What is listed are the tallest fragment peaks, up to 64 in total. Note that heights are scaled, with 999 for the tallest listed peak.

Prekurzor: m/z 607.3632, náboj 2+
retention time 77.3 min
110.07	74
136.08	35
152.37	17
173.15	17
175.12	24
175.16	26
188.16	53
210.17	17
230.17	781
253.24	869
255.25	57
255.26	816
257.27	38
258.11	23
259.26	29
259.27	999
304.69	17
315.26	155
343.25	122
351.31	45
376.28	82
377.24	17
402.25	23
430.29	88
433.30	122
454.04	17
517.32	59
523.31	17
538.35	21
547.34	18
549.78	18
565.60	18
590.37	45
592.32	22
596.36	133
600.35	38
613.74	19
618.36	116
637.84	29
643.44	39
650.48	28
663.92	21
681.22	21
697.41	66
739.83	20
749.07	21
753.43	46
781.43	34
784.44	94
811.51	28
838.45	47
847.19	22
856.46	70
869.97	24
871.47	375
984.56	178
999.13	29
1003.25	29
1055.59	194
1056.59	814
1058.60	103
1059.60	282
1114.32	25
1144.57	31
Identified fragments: y1+ at 376.28, y2+ at 433.30, y3+ at 596.36, y4+ at 697.41, y5+ at 784.44, y6+ at 871.47, b1+ at 343.25, b2+ at 430.29, b3+ at 517.32, b4+ at 618.36, b5+ at 781.43, b6+ at 838.45, b4-H2O+ at 600.35, a1+ at 315.26, a4+ at 590.37, a5+ at 753.43, imm. Y at 136.08, tag ion at 230.17
Sequence: [TMT6plex]-ISSTYGK[TMT6plex]
ID confidence: 99%
Mods: a TMT 6/10/11-plex tag on the N-terminus and a TMT 6/10/11-plex tag on K7
Error: -0.1 ppm
Matched intensity: 31%
Protein match: Uncharacterized protein (MGAL_10B076897, A0A8B6DLG9)
Protein positions: 4-10
Protein's organism: Mytilus galloprovincialis

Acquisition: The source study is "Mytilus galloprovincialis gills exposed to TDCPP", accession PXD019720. The origin of the sample is Mytilus galloprovincialis. Mediterranean mussels were exposed for 7 and 28 days to seawater (control), an acetone solvent control, or 10 µg/L of the flame retardant TDCPP, and their gill proteomes were compared. Gill protein pools from the six treatments were labelled with TMT 6-plex, with one pool per treatment in each of three multiplexed experiments. Each experiment was split into eight high-pH reversed-phase fractions. Conditions of this sample: run type: fraction series; material: gills; mixed conditions: control, solvent control (acetone) and TDCPP 10 µg/L at 7 and 28 days; extract: high pH reversed-phase peptide fraction; fraction: fraction 6. The peptides come from proteins digested with trypsin. Run on LTQ Orbitrap Elite.